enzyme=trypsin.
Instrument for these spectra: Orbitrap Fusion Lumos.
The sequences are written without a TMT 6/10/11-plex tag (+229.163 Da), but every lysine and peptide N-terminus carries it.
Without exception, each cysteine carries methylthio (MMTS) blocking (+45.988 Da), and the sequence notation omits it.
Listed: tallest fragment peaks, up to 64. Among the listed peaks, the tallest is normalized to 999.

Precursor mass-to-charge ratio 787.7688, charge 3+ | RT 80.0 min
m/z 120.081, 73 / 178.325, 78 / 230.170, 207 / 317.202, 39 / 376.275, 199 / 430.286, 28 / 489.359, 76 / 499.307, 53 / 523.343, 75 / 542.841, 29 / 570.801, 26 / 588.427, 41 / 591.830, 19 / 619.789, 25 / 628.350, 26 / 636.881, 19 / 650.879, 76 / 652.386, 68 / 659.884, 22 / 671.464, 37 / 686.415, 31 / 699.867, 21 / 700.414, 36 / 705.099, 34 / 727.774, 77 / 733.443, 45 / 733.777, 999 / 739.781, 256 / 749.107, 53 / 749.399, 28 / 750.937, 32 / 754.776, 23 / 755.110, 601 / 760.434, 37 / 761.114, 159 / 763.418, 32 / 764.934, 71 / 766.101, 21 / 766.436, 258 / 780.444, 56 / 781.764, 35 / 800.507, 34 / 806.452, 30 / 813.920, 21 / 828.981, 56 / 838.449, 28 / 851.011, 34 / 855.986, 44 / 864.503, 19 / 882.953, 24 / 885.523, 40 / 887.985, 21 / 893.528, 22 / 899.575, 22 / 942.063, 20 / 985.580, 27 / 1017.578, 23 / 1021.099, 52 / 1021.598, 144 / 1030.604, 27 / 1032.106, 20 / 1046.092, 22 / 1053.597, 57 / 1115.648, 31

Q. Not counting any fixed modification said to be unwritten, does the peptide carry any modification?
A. Yes, record phosphorylation on S3 and oxidation on M11.

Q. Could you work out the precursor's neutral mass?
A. Mass (neutral) 2360.285 Da, computed as (m/z − 1.00728) × 3.

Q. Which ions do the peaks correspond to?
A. 376.275 -> y1, 489.359 -> y2, 588.427 -> y3, 864.503 -> y5, 317.202 -> b1, 430.286 -> b2, 591.830 -> b6 2+, 699.867 -> b8 2+, 749.399 -> b9 2+, 813.920 -> b10 2+, 671.464 -> y4-CH4SO, 800.507 -> y5-CH4SO, 899.575 -> y6-CH4SO, 1115.648 -> y8-CH4SO, 499.307 -> b3-H3PO4, 628.350 -> b4-H3PO4, 542.841 -> b6-H3PO4 2+, 650.879 -> b8-H3PO4 2+, 700.414 -> b9-H3PO4 2+, 764.934 -> b10-H3PO4 2+, 838.449 -> b11-H3PO4 2+, 887.985 -> b12-H3PO4 2+, 755.110 -> precursor-H3PO4 3+, 766.436 -> precursor-CH4SO 3+, 781.764 -> precursor-H2O 3+, 230.170 -> cleaved tag

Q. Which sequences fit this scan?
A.
* SLS(ph)EVKSEVEM(ox)VIK (0.99)

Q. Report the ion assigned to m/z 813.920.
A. m/z 813.920, ion b10 2+, the first 10 residues (SLSEVKSEVE), charge 2+.

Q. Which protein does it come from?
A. Dystrophin (Dmd, P11531), residues 1513 to 1526.

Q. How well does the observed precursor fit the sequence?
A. The theoretical m/z is 787.7700, which gives an error of -1.6 ppm.

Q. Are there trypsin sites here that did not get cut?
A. 1 missed: after K6.